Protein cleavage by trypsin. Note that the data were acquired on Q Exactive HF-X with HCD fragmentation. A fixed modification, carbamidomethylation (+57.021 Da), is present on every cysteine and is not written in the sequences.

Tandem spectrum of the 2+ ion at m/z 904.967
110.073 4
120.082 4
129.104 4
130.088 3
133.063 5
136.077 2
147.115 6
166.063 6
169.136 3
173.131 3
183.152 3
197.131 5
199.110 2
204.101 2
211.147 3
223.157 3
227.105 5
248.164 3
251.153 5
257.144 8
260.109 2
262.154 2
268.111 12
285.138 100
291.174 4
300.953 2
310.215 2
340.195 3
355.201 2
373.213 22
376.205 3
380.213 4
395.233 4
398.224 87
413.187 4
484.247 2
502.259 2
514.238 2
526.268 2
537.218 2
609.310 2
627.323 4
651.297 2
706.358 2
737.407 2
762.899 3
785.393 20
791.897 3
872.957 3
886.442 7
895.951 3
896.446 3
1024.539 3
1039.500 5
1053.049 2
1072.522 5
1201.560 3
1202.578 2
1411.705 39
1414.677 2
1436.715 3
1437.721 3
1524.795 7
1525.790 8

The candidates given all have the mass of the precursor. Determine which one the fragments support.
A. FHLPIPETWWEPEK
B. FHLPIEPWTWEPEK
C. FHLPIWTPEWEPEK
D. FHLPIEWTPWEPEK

D - FHLPIEWTPWEPEK. The number of matched b and y ions is 11 for A, 13 for B, 11 for C and 16 for D.

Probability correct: 99%
What each peak is: 110.073 = imm(H), 120.082 = imm(F), 129.104 = y1-H2O, 130.088 = y1-NH3, 147.115 = y1, 183.152 = internal-LP-CO, 199.110 = internal-TP, 211.147 = internal-LP, 223.157 = internal-HL-CO, 227.105 = internal-EP, 251.153 = internal-HL, 257.144 = a2, 285.138 = b2, 355.201 = y3-H2O, 373.213 = y3, 380.213 = b3-H2O, 398.224 = b3, 413.187 = internal-PWE, 484.247 = y4-H2O, 502.259 = y4, 514.238 = internal-EWTP, 526.268 = internal-PIEW, 627.323 = internal-PIEWT, 706.358 = y11(2+), 737.407 = b6, 762.899 = y12(2+), 785.393 = y6, 886.442 = y7, 896.446 = precursor-NH3(2+), 1024.539 = b8, 1072.522 = y8, 1201.560 = y9, 1411.705 = y11, 1436.715 = b11, 1437.721 = b11 iso1, 1524.795 = y12, 1525.790 = y12 iso1